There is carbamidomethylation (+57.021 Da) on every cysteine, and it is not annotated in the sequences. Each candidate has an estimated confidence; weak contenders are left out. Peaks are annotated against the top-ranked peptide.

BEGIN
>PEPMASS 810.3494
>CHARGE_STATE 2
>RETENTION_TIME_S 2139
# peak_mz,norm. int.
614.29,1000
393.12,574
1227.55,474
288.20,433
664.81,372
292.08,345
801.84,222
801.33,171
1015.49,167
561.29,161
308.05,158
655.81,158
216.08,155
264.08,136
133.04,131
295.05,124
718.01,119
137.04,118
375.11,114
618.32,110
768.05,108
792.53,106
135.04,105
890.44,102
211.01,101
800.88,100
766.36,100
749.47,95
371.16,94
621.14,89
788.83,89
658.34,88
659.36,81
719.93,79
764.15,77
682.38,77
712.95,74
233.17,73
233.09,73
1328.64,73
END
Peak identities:
y2	288.20
y5	561.29
y6	658.34
y11	1015.49
y13	1227.55
y13++	614.29
y14++	664.81
b2	292.08
b3	393.12
y14-H2O++	655.81
b3-H2O	375.11
a1	133.04
a2	264.08
prec-H2O++	801.33
prec-NH3++	801.84
internal MT	233.09
internal TPN[Deamidated]G	371.16
First choice: CMTPN[Deamidated]GGGGEPTGDLR (prob. 65%)

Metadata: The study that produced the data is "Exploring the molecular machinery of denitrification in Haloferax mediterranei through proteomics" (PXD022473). Taxonomy: Haloferax mediterranei ATCC 33500. Recorded for this sample: strain: R-4 (ATCC 33500); material: membrane fraction (detergent micelles); genotype: wild type; treatment: anaerobic with 50 mM nitrate (denitrifying); time: 6 days anaerobic incubation; medium: 20% salt water with 0.5% yeast extract; extract: Triton X-100 solubilised membrane proteins; method: reversed-phase peptide LC, positive ESI QTOF, Auto MS/MS. Digested with trypsin. Note that fragmentation was by CID.